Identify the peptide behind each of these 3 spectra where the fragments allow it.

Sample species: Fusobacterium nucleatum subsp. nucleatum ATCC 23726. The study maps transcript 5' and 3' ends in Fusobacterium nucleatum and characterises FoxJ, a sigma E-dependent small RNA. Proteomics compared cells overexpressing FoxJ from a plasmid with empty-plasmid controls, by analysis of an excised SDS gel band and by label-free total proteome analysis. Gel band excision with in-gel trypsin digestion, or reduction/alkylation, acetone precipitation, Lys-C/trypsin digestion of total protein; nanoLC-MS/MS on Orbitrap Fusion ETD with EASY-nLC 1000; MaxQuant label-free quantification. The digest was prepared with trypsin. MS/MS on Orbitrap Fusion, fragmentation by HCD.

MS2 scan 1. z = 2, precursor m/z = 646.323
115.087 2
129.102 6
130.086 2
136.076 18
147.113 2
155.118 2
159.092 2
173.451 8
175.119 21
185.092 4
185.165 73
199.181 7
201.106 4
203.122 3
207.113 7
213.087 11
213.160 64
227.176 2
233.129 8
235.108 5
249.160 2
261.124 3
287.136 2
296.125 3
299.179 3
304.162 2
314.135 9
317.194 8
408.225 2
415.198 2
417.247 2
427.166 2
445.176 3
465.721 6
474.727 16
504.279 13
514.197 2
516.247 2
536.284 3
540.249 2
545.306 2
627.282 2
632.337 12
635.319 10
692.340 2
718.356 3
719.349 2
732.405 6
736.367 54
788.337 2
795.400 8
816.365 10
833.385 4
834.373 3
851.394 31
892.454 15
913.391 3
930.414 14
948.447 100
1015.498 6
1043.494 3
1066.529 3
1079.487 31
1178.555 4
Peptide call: IVMPDTMSIER
Assignment confidence: almost certain
Chemical formula: C54H94N14O18S2; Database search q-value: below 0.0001
Assigned peaks:
  175.119 y1
  185.092 int PD-CO
  185.165 a2
  213.087 int PD
  213.160 b2
  287.136 y2-NH3
  296.125 int PDT-H2O
  304.162 y2
  314.135 int PDT
  417.247 y3
  445.176 int MPDT
  465.721 y8-H2O 2+
  474.727 y8 2+
  504.279 y4
  540.249 y9 2+
  635.319 y5
  718.356 y6-H2O
  736.367 y6
  833.385 y7-H2O
  834.373 y7-NH3
  851.394 y7
  948.447 y8
  1079.487 y9
  1178.555 y10

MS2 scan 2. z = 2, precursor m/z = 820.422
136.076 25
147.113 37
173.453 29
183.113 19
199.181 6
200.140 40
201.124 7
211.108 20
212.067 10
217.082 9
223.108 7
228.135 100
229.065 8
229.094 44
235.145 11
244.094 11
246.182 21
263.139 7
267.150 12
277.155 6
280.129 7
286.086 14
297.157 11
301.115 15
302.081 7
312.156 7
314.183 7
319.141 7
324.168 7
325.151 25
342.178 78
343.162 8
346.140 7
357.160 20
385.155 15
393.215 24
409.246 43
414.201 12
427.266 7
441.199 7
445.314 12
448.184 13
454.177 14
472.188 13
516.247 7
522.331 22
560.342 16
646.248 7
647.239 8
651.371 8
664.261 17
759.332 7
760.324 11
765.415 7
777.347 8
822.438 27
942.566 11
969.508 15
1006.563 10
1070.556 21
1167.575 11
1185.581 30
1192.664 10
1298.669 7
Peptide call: INNIDTFGNEIYVK
Assignment confidence: almost certain
Chemical formula: C74H114N18O24; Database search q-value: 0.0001
Assigned peaks:
  136.076 imm Y
  147.113 y1
  200.140 a2
  211.108 b2-NH3
  217.082 int DT
  228.135 b2
  229.094 int NN
  235.145 int YV-CO
  244.094 int NE
  246.182 y2
  263.139 int YV
  277.155 int IY
  301.115 int GNE
  314.183 a3
  319.141 int FGN
  324.168 b3-H2O
  325.151 b3-NH3
  342.178 b3
  343.162 int NID
  409.246 y3
  414.201 int GNEI
  448.184 int FGNE
  522.331 y4
  651.371 y5
  765.415 y6
  822.438 y7
  969.508 y8
  1070.556 y9
  1167.575 y10-H2O
  1185.581 y10
  1298.669 y11

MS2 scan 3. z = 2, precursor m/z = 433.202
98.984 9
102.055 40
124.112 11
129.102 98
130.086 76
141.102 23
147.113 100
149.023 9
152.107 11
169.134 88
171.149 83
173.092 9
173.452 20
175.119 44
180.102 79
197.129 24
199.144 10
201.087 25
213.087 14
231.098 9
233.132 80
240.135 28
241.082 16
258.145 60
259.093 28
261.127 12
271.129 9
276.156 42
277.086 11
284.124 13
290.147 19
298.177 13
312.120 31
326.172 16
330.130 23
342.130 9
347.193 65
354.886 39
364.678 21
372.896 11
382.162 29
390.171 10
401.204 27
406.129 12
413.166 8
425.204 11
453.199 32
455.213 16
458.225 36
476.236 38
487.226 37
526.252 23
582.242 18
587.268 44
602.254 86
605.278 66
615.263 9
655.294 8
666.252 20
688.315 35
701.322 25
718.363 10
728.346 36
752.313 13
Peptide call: M[Oxidation]IEEAEK
Assignment confidence: more likely than not
Close rivals: LM[Oxidation]EEAEK [less likely]
Assigned peaks, taking the likeliest candidate:
  102.055 imm E
  129.102 y1-H2O
  130.086 y1-NH3
  147.113 y1
  197.129 b2-CH4SO
  233.132 a2
  258.145 y2-H2O
  261.127 b2
  276.156 y2
  312.120 int EEA-H2O
  326.172 b3-CH4SO
  330.130 int EEA
  347.193 y3
  390.171 b3
  401.204 p-CH4SO 2+
  455.213 b4-CH4SO
  458.225 y4-H2O
  476.236 y4
  526.252 b5-CH4SO
  587.268 y5-H2O
  605.278 y5
  655.294 b6-CH4SO
  718.363 y6